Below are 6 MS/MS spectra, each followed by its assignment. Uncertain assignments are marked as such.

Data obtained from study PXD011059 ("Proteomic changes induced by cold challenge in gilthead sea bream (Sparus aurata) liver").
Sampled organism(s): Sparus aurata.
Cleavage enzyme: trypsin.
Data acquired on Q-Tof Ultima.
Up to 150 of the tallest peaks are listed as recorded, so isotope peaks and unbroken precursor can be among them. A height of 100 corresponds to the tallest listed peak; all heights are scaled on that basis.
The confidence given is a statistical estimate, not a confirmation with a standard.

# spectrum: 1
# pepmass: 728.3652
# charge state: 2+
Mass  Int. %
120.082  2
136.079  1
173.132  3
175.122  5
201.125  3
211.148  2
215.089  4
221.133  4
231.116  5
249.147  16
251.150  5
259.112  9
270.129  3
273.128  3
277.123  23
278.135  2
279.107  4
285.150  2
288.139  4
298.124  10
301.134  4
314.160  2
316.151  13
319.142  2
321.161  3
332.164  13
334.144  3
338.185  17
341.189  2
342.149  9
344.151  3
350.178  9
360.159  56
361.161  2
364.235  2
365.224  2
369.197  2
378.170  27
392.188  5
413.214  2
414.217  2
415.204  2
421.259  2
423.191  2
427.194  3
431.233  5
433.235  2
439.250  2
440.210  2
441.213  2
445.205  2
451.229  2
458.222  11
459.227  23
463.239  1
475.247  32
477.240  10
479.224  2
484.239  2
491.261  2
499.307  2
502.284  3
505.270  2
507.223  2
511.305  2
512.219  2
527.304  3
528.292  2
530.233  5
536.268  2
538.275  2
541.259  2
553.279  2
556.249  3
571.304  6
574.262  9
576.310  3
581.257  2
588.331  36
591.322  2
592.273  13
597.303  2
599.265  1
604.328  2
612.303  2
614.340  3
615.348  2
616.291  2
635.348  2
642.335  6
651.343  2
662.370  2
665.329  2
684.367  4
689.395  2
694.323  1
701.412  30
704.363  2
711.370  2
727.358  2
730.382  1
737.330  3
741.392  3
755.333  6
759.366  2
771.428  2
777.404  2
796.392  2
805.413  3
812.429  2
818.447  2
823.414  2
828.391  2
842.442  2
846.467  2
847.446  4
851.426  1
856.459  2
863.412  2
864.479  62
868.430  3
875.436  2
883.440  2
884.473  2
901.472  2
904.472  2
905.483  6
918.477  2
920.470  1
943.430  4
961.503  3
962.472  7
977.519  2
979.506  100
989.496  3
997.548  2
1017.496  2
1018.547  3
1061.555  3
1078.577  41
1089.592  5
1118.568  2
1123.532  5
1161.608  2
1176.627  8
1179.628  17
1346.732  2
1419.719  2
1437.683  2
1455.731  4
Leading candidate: (+27.99)-TFTVDYLLHYR - very likely, 90%
PTMs: formylation on the N-terminus
Monoisotopic mass: 1454.7194 Da
Precursor mass error: -2.4 ppm
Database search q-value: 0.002
From protein: Ependymin-2-like (LOC115590600, A0A671U283)
Protein's organism: Sparus aurata
Explained peaks:
m/z 120.082: F immonium
m/z 136.079: Y immonium
m/z 173.132: TV-CO internal
m/z 175.122: y1
m/z 201.125: TV internal
m/z 251.150: LH internal
m/z 259.112: b2-H2O
m/z 277.123: b2
m/z 301.134: HY internal
m/z 316.151: TVD internal
m/z 321.161: y2-NH3
m/z 338.185: y2
m/z 350.178: a3
m/z 360.159: b3-H2O
m/z 361.161: b3-H2O iso1
m/z 364.235: LLH internal
m/z 378.170: b3
m/z 392.188: DYL internal
m/z 414.217: LHY internal
m/z 458.222: y3-NH3
m/z 459.227: b4-H2O
m/z 475.247: y3
m/z 477.240: b4
m/z 479.224: TVDY internal
m/z 491.261: VDYL internal
m/z 505.270: DYLL internal
m/z 527.304: YLLH internal
m/z 571.304: y4-NH3
m/z 574.262: b5-H2O
m/z 588.331: y4
m/z 592.273: b5
m/z 701.412: y5
m/z 737.330: b6-H2O
m/z 755.333: b6
m/z 847.446: y6-NH3
m/z 864.479: y6
m/z 868.430: b7
m/z 961.503: y7-H2O
m/z 962.472: y7-NH3
m/z 979.506: y7
m/z 1061.555: y8-NH3
m/z 1078.577: y8
m/z 1118.568: b9
m/z 1161.608: y9-H2O
m/z 1179.628: y9
m/z 1455.731: prec

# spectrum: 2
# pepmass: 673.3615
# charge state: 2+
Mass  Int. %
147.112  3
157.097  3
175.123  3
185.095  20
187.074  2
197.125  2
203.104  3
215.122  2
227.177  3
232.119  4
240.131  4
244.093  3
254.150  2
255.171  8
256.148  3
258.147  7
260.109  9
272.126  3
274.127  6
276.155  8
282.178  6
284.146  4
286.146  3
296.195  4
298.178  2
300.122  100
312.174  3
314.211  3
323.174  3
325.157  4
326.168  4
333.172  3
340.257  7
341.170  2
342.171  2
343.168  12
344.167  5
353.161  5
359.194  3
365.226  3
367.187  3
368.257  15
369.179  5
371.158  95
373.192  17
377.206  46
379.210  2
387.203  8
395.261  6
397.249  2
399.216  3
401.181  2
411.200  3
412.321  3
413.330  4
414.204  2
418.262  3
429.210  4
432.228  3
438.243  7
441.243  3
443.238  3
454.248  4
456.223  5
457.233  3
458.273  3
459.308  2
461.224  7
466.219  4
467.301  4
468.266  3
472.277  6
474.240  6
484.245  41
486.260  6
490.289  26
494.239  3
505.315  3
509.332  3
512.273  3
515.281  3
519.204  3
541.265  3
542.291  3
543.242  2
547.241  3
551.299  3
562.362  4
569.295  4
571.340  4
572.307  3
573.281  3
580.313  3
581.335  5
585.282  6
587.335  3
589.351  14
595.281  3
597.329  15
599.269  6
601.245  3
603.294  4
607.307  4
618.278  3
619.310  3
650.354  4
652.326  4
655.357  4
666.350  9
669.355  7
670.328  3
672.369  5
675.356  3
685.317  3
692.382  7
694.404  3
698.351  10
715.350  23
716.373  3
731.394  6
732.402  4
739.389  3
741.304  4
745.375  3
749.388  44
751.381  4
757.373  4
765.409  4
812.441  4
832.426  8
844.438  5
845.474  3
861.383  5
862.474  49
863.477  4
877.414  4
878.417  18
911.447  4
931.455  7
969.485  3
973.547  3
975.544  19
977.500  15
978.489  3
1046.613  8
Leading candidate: (+27.99)-GVDALLC(+57.02)VLTEK - very likely, 90%
PTMs: formylation on the N-terminus and carbamidomethylation on C7
Monoisotopic mass: 1344.6959 Da
Precursor mass error: +9.3 ppm
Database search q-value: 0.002
From protein: Glyoxylate reductase/hydroxypyruvate reductase (grhprb, A0A671UDP4)
Protein's organism: Sparus aurata
Explained peaks:
m/z 147.112: y1
m/z 157.097: a2
m/z 185.095: b2
m/z 187.074: DA internal
m/z 227.177: LL internal
m/z 258.147: y2-H2O
m/z 260.109: C(+57.02)V internal
m/z 272.126: a3
m/z 274.127: LC(+57.02) internal
m/z 276.155: y2
m/z 286.146: VDA internal
m/z 296.195: VLT-H2O internal
m/z 300.122: b3
m/z 314.211: VLT internal
m/z 343.168: a4
m/z 344.167: a4 iso1
m/z 353.161: b4-H2O
m/z 359.194: y3-H2O
m/z 371.158: b4
m/z 373.192: LC(+57.02)V internal
m/z 377.206: y3
m/z 387.203: LLC(+57.02) internal
m/z 466.219: b5-H2O
m/z 472.277: y4-H2O
m/z 474.240: C(+57.02)VLT internal
m/z 484.245: b5
m/z 490.289: y4
m/z 515.281: y9-NH3²⁺
m/z 571.340: y5-H2O
m/z 572.307: y10-H2O²⁺
m/z 581.335: y10²⁺
m/z 589.351: y5
m/z 597.329: b6
m/z 731.394: y6-H2O
m/z 732.402: y6-H2O iso1
m/z 749.388: y6
m/z 757.373: b7
m/z 844.438: y7-H2O
m/z 845.474: y7-NH3
m/z 862.474: y7
m/z 863.477: y7 iso1
m/z 969.485: b9
m/z 975.544: y8
m/z 1046.613: y9

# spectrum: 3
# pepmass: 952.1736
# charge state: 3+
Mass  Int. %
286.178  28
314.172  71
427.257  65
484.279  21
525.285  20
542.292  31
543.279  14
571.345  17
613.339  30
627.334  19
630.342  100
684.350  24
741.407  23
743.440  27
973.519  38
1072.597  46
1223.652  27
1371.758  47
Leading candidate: (+27.99)-TALLDAAGVASLLSTAEAVVTEIPKEEK - toss-up, 40%
Explained peaks:
m/z 286.178: a3
m/z 314.172: b3
m/z 427.257: b4
m/z 542.292: b5
m/z 613.339: b6
m/z 630.342: y5
m/z 684.350: b7
m/z 741.407: b8
m/z 743.440: y6
m/z 973.519: y8
m/z 1072.597: y9
m/z 1371.758: y12

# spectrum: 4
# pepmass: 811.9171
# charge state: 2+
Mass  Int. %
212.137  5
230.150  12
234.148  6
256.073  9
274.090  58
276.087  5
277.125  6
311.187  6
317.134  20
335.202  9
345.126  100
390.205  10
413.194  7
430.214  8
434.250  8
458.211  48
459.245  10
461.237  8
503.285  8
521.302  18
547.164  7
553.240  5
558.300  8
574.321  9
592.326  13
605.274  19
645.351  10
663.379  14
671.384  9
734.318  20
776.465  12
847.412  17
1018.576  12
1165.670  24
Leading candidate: (+27.99)-MNAIFEIIAASVTKS - very likely, 90%
PTMs: formylation on the N-terminus
Monoisotopic mass: 1621.8385 Da
Precursor mass error: -11.6 ppm
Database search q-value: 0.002
From protein: Apolipoprotein A-I (apoa1, O42175)
Protein's organism: Sparus aurata
Explained peaks:
m/z 212.137: TK-H2O internal
m/z 230.150: TK internal
m/z 234.148: y2
m/z 256.073: b2-H2O
m/z 274.090: b2
m/z 277.125: FE internal
m/z 317.134: a3
m/z 335.202: y3
m/z 345.126: b3
m/z 390.205: IFE internal
m/z 430.214: a4
m/z 434.250: y4
m/z 458.211: b4
m/z 503.285: y5-H2O
m/z 521.302: y5
m/z 574.321: y6-H2O
m/z 592.326: y6
m/z 605.274: b5
m/z 645.351: y7-H2O
m/z 663.379: y7
m/z 734.318: b6
m/z 776.465: y8
m/z 847.412: b7
m/z 1018.576: y10
m/z 1165.670: y11

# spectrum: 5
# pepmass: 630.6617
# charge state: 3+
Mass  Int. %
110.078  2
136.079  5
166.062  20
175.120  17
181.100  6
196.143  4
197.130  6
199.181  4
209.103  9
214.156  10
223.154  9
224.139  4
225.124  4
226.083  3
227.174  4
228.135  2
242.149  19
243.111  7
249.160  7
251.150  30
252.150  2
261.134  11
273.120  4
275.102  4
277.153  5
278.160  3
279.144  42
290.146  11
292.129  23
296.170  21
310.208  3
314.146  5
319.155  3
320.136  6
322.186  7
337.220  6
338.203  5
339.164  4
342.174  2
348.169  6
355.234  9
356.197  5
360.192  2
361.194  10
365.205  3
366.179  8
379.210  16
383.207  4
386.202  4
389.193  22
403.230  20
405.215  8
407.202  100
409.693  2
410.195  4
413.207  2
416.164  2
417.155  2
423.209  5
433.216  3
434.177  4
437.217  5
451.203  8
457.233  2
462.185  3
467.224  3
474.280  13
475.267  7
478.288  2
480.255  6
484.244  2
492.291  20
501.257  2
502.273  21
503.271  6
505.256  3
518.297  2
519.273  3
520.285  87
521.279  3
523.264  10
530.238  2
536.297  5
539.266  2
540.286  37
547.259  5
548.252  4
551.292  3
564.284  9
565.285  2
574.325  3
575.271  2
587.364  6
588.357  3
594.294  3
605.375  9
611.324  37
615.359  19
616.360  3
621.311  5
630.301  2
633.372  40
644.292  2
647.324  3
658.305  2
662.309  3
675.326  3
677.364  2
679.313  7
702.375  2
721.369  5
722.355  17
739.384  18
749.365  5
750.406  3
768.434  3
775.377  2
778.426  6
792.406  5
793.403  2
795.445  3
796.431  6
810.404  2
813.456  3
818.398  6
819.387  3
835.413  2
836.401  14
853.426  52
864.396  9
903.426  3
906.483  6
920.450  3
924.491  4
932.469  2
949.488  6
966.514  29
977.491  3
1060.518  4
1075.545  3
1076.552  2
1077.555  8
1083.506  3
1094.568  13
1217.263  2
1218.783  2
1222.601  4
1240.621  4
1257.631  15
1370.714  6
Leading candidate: (+27.99)-HLQIIYQINQAHLDR - very likely, 90%
PTMs: formylation on the N-terminus
Monoisotopic mass: 1888.9908 Da
Precursor mass error: -14.5 ppm
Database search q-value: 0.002
From protein: Alpha-1,4 glucan phosphorylase (PYGL, A0A671WE08)
Protein's organism: Sparus aurata
Explained peaks:
m/z 166.062: b1
m/z 175.120: y1
m/z 199.181: II-CO internal
m/z 209.103: AH internal
m/z 214.156: LQ-CO internal
m/z 227.174: II internal
m/z 228.135: IN internal
m/z 242.149: LQ internal
m/z 243.111: NQ internal
m/z 249.160: IY-CO internal
m/z 251.150: a2
m/z 252.150: a2 iso1
m/z 261.134: b2-H2O
m/z 273.120: y2-NH3
m/z 277.153: IY internal
m/z 279.144: b2
m/z 290.146: y2
m/z 292.129: YQ internal
m/z 314.146: NQA internal
m/z 322.186: AHL internal
m/z 355.234: LQI internal
m/z 356.197: QIN internal
m/z 361.194: y6-H2O²⁺
m/z 366.179: HLD internal
m/z 379.210: a3
m/z 386.202: y3-NH3
m/z 389.193: b3-H2O
m/z 403.230: y3
m/z 405.215: IYQ internal
m/z 407.202: b3
m/z 437.217: AHLD internal
m/z 451.203: NQAH internal
m/z 484.244: QINQ internal
m/z 492.291: a4
m/z 502.273: b4-H2O
m/z 503.271: b4-H2O iso1
m/z 518.297: QIIY internal
m/z 520.285: b4
m/z 523.264: y4-NH3
m/z 540.286: y4
m/z 594.294: y5-NH3
m/z 605.375: a5
m/z 611.324: y5
m/z 615.359: b5-H2O
m/z 616.360: b5-H2O iso1
m/z 633.372: b5
m/z 721.369: y6-H2O
m/z 722.355: y6-NH3
m/z 739.384: y6
m/z 768.434: a6
m/z 778.426: b6-H2O
m/z 796.431: b6
m/z 835.413: y7-H2O
m/z 836.401: y7-NH3
m/z 853.426: y7
m/z 906.483: b7-H2O
m/z 924.491: b7
m/z 949.488: y8-NH3
m/z 966.514: y8
m/z 1077.555: y9-NH3
m/z 1094.568: y9
m/z 1257.631: y10
m/z 1370.714: y11

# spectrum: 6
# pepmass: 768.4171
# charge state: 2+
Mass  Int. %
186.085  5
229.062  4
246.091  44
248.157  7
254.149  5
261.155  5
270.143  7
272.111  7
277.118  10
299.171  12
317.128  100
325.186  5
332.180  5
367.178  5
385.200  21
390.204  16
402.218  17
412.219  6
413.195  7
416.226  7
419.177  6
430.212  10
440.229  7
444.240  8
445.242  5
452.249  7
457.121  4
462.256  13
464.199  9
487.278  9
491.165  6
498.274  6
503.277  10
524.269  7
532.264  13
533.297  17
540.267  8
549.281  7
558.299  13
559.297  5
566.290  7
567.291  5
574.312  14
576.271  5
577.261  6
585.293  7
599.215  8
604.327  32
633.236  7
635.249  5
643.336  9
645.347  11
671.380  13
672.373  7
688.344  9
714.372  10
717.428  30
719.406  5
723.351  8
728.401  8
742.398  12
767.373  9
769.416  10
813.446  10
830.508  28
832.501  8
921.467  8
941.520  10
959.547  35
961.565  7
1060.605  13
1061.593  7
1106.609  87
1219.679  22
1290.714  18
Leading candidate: MNAIFEIIAAS(+27.99)VTK - likely, 75%; MNAIFEIIAASVT(+27.99)K - long shot, 10%
Same sequence; the site is what is uncertain.
From protein: Apolipoprotein A-I (apoa1, O42175)
Protein's organism: Sparus aurata
Explained peaks (best match):
m/z 186.085: NA internal
m/z 229.062: b2-NH3
m/z 246.091: b2
m/z 248.157: y2
m/z 277.118: FE internal
m/z 299.171: NAI internal
m/z 317.128: b3
m/z 390.204: IFE internal
m/z 402.218: a4
m/z 413.195: b4-NH3
m/z 430.212: b4
m/z 444.240: y4-H2O
m/z 445.242: y4-H2O iso1
m/z 462.256: y4
m/z 533.297: y5
m/z 549.281: a5
m/z 577.261: b5
m/z 604.327: y6
m/z 717.428: y7
m/z 813.446: y8-NH3
m/z 830.508: y8
m/z 941.520: y9-H2O
m/z 959.547: y9
m/z 1106.609: y10
m/z 1219.679: y11
m/z 1290.714: y12